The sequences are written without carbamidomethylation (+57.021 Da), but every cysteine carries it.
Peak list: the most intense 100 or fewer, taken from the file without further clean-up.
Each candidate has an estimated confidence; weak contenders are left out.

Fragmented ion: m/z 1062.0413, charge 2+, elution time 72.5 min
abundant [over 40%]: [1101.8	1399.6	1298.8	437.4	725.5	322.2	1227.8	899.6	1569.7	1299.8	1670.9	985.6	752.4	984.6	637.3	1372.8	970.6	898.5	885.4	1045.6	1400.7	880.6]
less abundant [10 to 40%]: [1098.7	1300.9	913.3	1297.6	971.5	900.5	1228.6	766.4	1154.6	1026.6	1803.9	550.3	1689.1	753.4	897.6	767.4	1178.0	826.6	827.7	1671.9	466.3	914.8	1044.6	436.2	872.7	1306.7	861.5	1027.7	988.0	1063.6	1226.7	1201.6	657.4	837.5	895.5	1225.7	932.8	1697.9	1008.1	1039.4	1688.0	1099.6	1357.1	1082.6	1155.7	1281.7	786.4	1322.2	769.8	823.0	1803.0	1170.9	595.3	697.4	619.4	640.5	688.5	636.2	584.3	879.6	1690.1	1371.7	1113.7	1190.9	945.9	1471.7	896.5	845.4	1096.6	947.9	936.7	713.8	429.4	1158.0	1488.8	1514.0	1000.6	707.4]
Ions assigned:
- y2, 322.2
- y3, 436.2
- y5, 636.2
- y7, 898.5
- y10, 1226.7
- y11, 1297.6
- b7, 725.5
- b8, 826.6
- b9, 897.6
- b10, 1026.6
- b11, 1154.6
- b12, 1225.7
- b13, 1372.8
- b16, 1688.0
- y5-NH3, 619.4
- b6-NH3, 595.3
- b7-H2O, 707.4
- b9-H2O, 879.6
- a6, 584.3
- a7, 697.4
- b10 M+1, 1027.7
- b11 M+1, 1155.7
Sequences that fit:
- ALIEQGLTAEQAFDSINFR (confident, 99%)
Precursor mass error: -0.7 ppm
Explained intensity: 21%
Bonds covered: 10 of 18
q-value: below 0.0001
Measured neutral mass: 2122.068 Da
Stretches of unproven order: A1-L7, S15-I16, F18-R19

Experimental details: Sample source (organism): Cutibacterium granulosum DSM 20700. The digestion used trypsin. Fragmentation: CID; instrument: Orbitrap Fusion Lumos. The fragment scans are low resolution (about ±0.5 m/z).